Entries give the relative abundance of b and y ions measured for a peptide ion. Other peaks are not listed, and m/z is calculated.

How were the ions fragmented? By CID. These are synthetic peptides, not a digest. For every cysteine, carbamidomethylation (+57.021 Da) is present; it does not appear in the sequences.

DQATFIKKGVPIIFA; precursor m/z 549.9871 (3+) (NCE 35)
237.123 [601] "y2"
244.093 [97] "b2"
315.130 [46] "b3"
350.207 [39] "y3"
402.716 [3] "b7^2+"
416.178 [50] "b4"
463.292 [4] "y4"
466.764 [13] "b8^2+"
495.274 [9] "b9^2+"
543.358 [1] "y10^2+"
560.344 [42] "y5"
563.246 [33] "b5"
593.335 [5] "b11^2+"
616.892 [18] "y11^2+"
649.877 [258] "b12^2+"
659.413 [44] "y6"
667.416 [36] "y12^2+"
676.330 [133] "b6"
702.934 [262] "y13^2+"
716.434 [32] "y7"
766.964 [10] "y14^2+"
779.953 [1000] "b14^2+"
804.425 [7] "b7"
844.529 [1] "y8"
932.520 [6] "b8"
972.624 [1] "y9"
989.541 [1] "b9"
1088.610 [12] "b10"
1185.663 [1] "b11"
1232.776 [1] "y11"
1298.747 [1] "b12"

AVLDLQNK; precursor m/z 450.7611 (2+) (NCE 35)
147.113 [6] "y1"
171.113 [229] "b2"
251.653 [1] "y4^2+"
261.156 [37] "y2"
284.197 [83] "b3"
365.708 [278] "y6^2+"
389.214 [59] "y3"
399.224 [54] "b4"
415.243 [26] "y7^2+"
502.298 [74] "y4"
512.308 [57] "b5"
617.325 [302] "y5"
640.366 [39] "b6"
730.409 [1000] "y6"
754.409 [14] "b7"
829.478 [3] "y7"

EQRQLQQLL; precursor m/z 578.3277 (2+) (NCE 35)
245.186 [87] "y2"
258.108 [12] "b2"
271.638 [1] "b4^2+"
328.180 [3] "b5^2+"
373.245 [92] "y3"
392.209 [13] "b6^2+"
414.210 [31] "b3"
456.238 [143] "b7^2+"
501.303 [68] "y4"
512.780 [1000] "b8^2+"
542.268 [21] "b4"
614.387 [15] "y5"
655.352 [97] "b5"
742.446 [20] "y6"
783.411 [156] "b6"
898.547 [35] "y7"
911.469 [104] "b7"
1024.553 [4] "b8"
1026.605 [1] "y8"

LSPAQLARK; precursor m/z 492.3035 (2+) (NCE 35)
147.113 [3] "y1"
201.123 [20] "b2"
244.171 [1] "y4^2+"
298.176 [3] "b3"
303.214 [9] "y2"
308.200 [6] "y5^2+"
343.719 [6] "y6^2+"
369.213 [5] "b4"
374.251 [24] "y3"
392.245 [1000] "y7^2+"
419.251 [8] "b8^2+"
435.761 [100] "y8^2+"
487.335 [23] "y4"
497.272 [1] "b5"
610.356 [5] "b6"
615.394 [42] "y5"
681.393 [3] "b7"
686.431 [21] "y6"
783.484 [96] "y7"
837.494 [20] "b8"
870.516 [3] "y8"

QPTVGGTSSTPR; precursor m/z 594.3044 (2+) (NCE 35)
175.119 [17] "y1"
226.119 [12] "b2"
272.172 [256] "y2"
324.669 [5] "y6^2+"
327.166 [8] "b3"
353.180 [11] "y7^2+"
373.219 [144] "y3"
426.235 [22] "b4"
431.225 [48] "y9^2+"
460.251 [102] "y4"
481.749 [169] "y10^2+"
483.256 [10] "b5"
530.275 [27] "y11^2+"
540.278 [59] "b6"
547.283 [204] "y5"
641.325 [5] "b7"
648.331 [84] "y6"
705.353 [196] "y7"
728.357 [5] "b8"
762.374 [1000] "y8"
815.389 [4] "b9"
861.442 [52] "y9"
916.437 [18] "b10"
962.490 [56] "y10"
1013.490 [10] "b11"
1059.543 [16] "y11"

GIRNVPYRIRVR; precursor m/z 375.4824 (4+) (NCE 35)
137.597 [1] "y2^2+"
144.101 [11] "y3^3+"
164.111 [4] "b3^2+"
171.113 [39] "b2"
175.119 [215] "y1"
181.796 [2] "y4^3+"
215.648 [11] "y3^2+"
221.132 [8] "b4^2+"
270.666 [67] "b5^2+"
272.190 [32] "y4^2+"
274.187 [57] "y2"
288.184 [127] "y6^3+"
319.193 [35] "b6^2+"
319.519 [35] "b8^3+"
320.535 [306] "y7^3+"
327.214 [62] "b3"
350.240 [17] "y5^2+"
353.558 [132] "y8^3+"
357.214 [176] "b9^3+"
391.572 [121] "y9^3+"
409.247 [647] "b10^3+"
430.288 [12] "y3"
441.257 [508] "b4"
442.270 [187] "b11^3+"
443.606 [115] "y10^3+"
478.775 [22] "b8^2+"
480.299 [1000] "y7^2+"
481.300 [79] "y11^3+"
529.833 [43] "y8^2+"
535.317 [20] "b9^2+"
540.325 [159] "b5"
543.373 [22] "y4"
586.854 [56] "y9^2+"
613.367 [15] "b10^2+"
637.378 [5] "b6"
662.902 [4] "b11^2+"
800.441 [3] "b7"

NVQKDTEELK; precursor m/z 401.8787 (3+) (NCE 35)
147.113 [9] "y1"
195.123 [1] "y3^2+"
214.119 [191] "b2"
235.640 [2] "b4^2+"
259.645 [3] "y4^2+"
260.197 [73] "y2"
293.153 [11] "b5^2+"
310.169 [14] "y5^2+"
342.177 [15] "b3"
343.677 [24] "b6^2+"
367.682 [120] "y6^2+"
389.239 [44] "y3"
408.198 [7] "b7^2+"
431.729 [85] "y7^2+"
470.272 [3] "b4"
472.720 [41] "b8^2+"
495.759 [1000] "y8^2+"
518.282 [44] "y4"
529.262 [12] "b9^2+"
545.293 [99] "y9^2+"
585.299 [17] "b5"
619.330 [23] "y5"
686.347 [6] "b6"
734.357 [12] "y6"
815.389 [4] "b7"
862.452 [2] "y7"
944.432 [2] "b8"

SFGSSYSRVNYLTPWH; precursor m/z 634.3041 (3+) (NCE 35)
235.108 [59] "b2"
292.129 [22] "b3"
327.174 [5] "y5^2+"
342.156 [11] "y2"
379.161 [17] "b4"
408.706 [7] "y6^2+"
436.698 [14] "b8^2+"
439.209 [65] "y3"
465.727 [12] "y7^2+"
466.193 [19] "b5"
486.233 [18] "b9^2+"
515.261 [9] "y8^2+"
540.257 [111] "y4"
543.254 [51] "b10^2+"
593.312 [86] "y9^2+"
624.786 [266] "b11^2+"
653.341 [56] "y5"
681.328 [64] "b12^2+"
716.289 [9] "b7"
718.359 [241] "y11^2+"
731.852 [47] "b13^2+"
761.875 [195] "y12^2+"
780.378 [16] "b14^2+"
805.392 [118] "y13^2+"
816.404 [109] "y6"
833.902 [1000] "y14^2+"
872.390 [10] "b8"
873.418 [15] "b15^2+"
907.436 [8] "y15^2+"
930.447 [29] "y7"
971.458 [16] "b9"
1029.515 [5] "y8"
1085.501 [8] "b10"
1185.616 [1] "y9"
1248.564 [2] "b11"
1361.648 [1] "b12"
1462.696 [2] "b13"

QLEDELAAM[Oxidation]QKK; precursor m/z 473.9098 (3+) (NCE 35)
138.108 [4] "y2^2+"
147.113 [29] "y1"
202.137 [11] "y3^2+"
242.150 [42] "b2"
275.208 [28] "y2"
275.655 [28] "y4^2+"
311.173 [101] "y5^2+"
346.692 [173] "y6^2+"
371.193 [28] "b3"
403.234 [409] "y7^2+"
403.266 [409] "y3"
486.219 [16] "b4"
525.268 [866] "y9^2+"
550.302 [38] "y4"
589.790 [1000] "y10^2+"
615.262 [32] "b5"
621.339 [65] "y5"
637.308 [88] "b11^2+"
646.332 [106] "y11^2+"
692.376 [60] "y6"
728.346 [8] "b6"
799.383 [15] "b7"
805.460 [11] "y7"
870.420 [3] "b8"
934.503 [1] "y8"

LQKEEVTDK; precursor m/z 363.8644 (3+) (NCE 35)
131.574 [48] "y2^2+"
147.113 [332] "y1"
182.097 [20] "y3^2+"
231.632 [97] "y4^2+"
242.150 [218] "b2"
262.140 [105] "y2"
296.153 [137] "y5^2+"
314.669 [242] "b5^2+"
363.187 [17] "y3"
364.203 [28] "b6^2+"
370.245 [13] "b3"
414.727 [140] "b7^2+"
424.722 [1000] "y7^2+"
462.256 [220] "y4"
472.240 [509] "b8^2+"
488.751 [691] "y8^2+"
499.287 [97] "b4"
591.298 [55] "y5"
628.330 [55] "b5"
720.341 [31] "y6"
727.398 [16] "b6"
828.446 [5] "b7"

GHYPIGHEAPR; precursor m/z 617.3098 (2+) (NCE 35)
175.119 [2] "y1"
195.088 [165] "b2"
272.172 [64] "y2"
305.159 [3] "y5^2+"
313.158 [7] "b6^2+"
333.670 [1] "y6^2+"
343.209 [48] "y3"
358.151 [456] "b3"
390.212 [6] "y7^2+"
438.738 [22] "y8^2+"
446.209 [7] "b8^2+"
455.204 [15] "b4"
472.251 [29] "y4"
520.270 [430] "y9^2+"
530.254 [12] "b10^2+"
568.288 [55] "b5"
588.799 [19] "y10^2+"
609.310 [216] "y5"
625.309 [12] "b6"
666.332 [76] "y6"
762.368 [19] "b7"
779.416 [34] "y7"
876.469 [1000] "y8"
891.411 [48] "b8"
962.448 [41] "b9"
1039.532 [211] "y9"
1059.501 [8] "b10"

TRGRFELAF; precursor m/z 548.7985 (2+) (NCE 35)
166.086 [272] "y1"
236.143 [97] "b4^2+"
237.123 [178] "y2"
258.156 [79] "b2"
309.677 [88] "b5^2+"
315.178 [41] "b3"
350.207 [23] "y3"
374.198 [994] "b6^2+"
420.224 [8] "y7^2+"
430.741 [458] "b7^2+"
466.259 [1000] "b8^2+"
471.279 [112] "b4"
479.250 [20] "y4"
498.275 [157] "y8^2+"
618.347 [17] "b5"
626.318 [10] "y5"
747.390 [2] "b6"
782.420 [203] "y6"
839.441 [434] "y7"
860.474 [16] "b7"
931.511 [92] "b8"
995.542 [3] "y8"

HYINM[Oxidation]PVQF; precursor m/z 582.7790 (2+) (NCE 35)
166.086 [23] "y1"
294.145 [289] "y2"
301.130 [23] "b2"
338.150 [23] "b5^2+"
386.676 [27] "b6^2+"
393.213 [9] "y3"
414.214 [87] "b3"
436.210 [922] "b7^2+"
490.266 [454] "y4"
500.239 [1000] "b8^2+"
528.257 [66] "b4"
637.301 [49] "y5"
675.292 [664] "b5"
751.344 [64] "y6"
772.345 [12] "b6"
864.428 [7] "y7"
871.413 [848] "b7"
999.472 [185] "b8"
1027.492 [1] "y8"